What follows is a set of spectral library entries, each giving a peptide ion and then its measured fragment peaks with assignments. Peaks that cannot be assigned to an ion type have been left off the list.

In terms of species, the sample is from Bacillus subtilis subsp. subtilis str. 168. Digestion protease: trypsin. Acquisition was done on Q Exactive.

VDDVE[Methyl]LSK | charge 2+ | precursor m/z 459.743
129.102 763 y1-H2O+
130.086 224 y1-NH3+
147.113 753 y1+
187.108 708 a2+
215.102 397 b2+
234.145 676 y2+
330.129 662 b3+
347.228 350 y3+
358.160 467 internal DVE[Methyl]
472.277 87 y4-H2O+
473.185 455 internal DDVE[Methyl]
490.286 110 y4+
589.354 195 y5+
704.379 452 y6+
819.411 999 y7+
Confidence: 90%

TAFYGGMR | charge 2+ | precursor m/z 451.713
120.081 941 imm F
136.076 240 imm Y
145.097 999 a2+
173.092 480 b2+
175.119 260 y1+
320.162 55 b3+
403.176 82 y4-NH3+
420.202 593 y4+
583.266 621 y5+
730.335 706 y6+
801.373 88 y7+
Confidence: 99%